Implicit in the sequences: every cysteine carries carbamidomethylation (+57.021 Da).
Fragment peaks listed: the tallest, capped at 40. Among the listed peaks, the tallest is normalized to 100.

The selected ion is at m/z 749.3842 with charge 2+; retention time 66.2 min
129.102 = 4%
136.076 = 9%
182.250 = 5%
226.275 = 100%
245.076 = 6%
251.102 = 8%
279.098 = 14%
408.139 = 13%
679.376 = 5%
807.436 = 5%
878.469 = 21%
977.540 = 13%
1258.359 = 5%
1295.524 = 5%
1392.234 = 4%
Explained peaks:
m/z 679.376: y6
m/z 807.436: y7 +Q
m/z 878.469: y8 +A
m/z 977.540: y9 +V
m/z 279.098: b2 +YD
m/z 408.139: b3 +E
m/z 129.102: y1-H2O
m/z 251.102: a2
m/z 245.076: internal DE
m/z 136.076: imm Y
Peptide call: YDELVAQQAAYVK
Confidence: 0.99
Mods: none
Molecular formula: C68H104N16O22
Calculated monoisotopic mass: 1496.7511 Da
Cleavages seen: 6 of 12
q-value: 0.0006
Protein match: ABC transporter domain-containing protein (CHLRE_07g335400v5, A8JCJ9)
Residues: 385-397
Precursor neutral mass: 1496.754 Da

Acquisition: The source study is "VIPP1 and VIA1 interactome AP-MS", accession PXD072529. Organisms in this study: Synechocystis sp. PCC 6803 and Chlamydomonas reinhardtii. Experimental condition: extract: co-immunoprecipitation eluate, in-gel trypsin digest. The enzyme used for digestion was trypsin. Tandem mass spectra were obtained by HCD.